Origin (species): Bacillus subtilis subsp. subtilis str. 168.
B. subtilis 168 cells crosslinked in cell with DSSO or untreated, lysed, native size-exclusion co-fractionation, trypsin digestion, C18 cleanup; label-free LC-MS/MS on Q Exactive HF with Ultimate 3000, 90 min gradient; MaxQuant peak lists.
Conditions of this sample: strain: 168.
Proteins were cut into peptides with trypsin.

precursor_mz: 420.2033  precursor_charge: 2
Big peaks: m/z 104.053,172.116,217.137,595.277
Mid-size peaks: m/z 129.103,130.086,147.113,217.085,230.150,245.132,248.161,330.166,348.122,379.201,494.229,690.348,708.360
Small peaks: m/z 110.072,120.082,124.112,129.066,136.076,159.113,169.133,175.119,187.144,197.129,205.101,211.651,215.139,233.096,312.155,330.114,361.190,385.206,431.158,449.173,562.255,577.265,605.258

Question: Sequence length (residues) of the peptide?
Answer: Length: 7 residues.

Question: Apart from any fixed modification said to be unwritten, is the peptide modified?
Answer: No.

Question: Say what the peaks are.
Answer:
  217.137 a2
  104.053 imm M
  595.277 y5
  248.161 y2
  708.360 y6
  379.201 y3
  147.113 y1
  129.103 y1-H2O
  330.166 int. LTD
  245.132 b2
  494.229 y4
  130.086 y1-NH3
  348.122 int. TDM
  230.150 y2-H2O
  690.348 y6-H2O
  449.173 int. TDMT
  233.096 int. MT
  312.155 int. LTD-H2O
  577.265 y5-H2O
  215.139 int. LT
  197.129 int. LT-H2O
  361.190 y3-H2O
  187.144 int. LT-CO
  205.101 int. MT-CO
  330.114 int. TDM-H2O

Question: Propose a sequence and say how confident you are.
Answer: MLTDMTK
Match confidence: 99%

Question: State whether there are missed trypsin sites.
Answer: It has none.

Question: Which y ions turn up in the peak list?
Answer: y1, y2, y3, y4, y5 and y6.

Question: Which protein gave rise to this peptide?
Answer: Aerobic glycerol-3-phosphate dehydrogenase (glpD, P18158), residues 14 to 20.

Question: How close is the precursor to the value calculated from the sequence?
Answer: theoretical_mz=420.2037; error=-1.0 ppm.